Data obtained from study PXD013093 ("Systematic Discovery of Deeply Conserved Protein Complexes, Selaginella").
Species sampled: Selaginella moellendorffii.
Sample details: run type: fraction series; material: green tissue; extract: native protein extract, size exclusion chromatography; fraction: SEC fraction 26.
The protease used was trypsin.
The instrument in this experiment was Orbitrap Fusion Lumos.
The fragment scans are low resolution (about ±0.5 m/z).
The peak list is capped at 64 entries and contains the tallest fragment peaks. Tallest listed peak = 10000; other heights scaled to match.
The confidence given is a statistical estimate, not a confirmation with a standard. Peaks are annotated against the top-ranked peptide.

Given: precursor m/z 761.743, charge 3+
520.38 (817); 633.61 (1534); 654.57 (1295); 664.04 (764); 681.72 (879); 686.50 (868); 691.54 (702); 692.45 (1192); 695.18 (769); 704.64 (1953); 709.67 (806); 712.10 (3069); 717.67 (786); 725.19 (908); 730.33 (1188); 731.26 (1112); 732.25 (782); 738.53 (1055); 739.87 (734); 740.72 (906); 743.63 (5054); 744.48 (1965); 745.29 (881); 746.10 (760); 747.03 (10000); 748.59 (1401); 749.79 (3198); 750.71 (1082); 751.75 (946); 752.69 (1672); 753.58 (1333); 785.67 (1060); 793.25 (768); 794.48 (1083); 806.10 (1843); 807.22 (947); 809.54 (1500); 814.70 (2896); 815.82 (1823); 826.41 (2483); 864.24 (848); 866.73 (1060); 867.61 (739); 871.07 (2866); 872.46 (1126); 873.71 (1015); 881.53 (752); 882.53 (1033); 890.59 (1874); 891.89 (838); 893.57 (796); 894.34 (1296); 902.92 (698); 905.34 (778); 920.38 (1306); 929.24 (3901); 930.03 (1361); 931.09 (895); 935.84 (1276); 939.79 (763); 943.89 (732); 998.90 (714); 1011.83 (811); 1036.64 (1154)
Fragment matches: 520.38 y4; 633.61 y5 +L; 704.64 y6 +A; 890.59 y8 +SV; 709.67 y13^2; 794.48 y15^2 +GI; 929.24 y18^2 +PGD; 866.73 b9; 826.41 b17^2; 867.61 b9 M+1
Top hit: ITVLPGDGIGPEIMSVALDVMR
Confidence in the match: 90%
PTMs: none; Chemical formula: C100H171N25O31S2; Theoretical neutral mass: 2282.2014 Da; Backbone bonds with an ion: 7 of 21; Measured neutral mass: 2282.207 Da; Order not fixed by the main ion series: I1-L4, P5-D7, G8-I9, G10-M14, S15-V16, D19-R22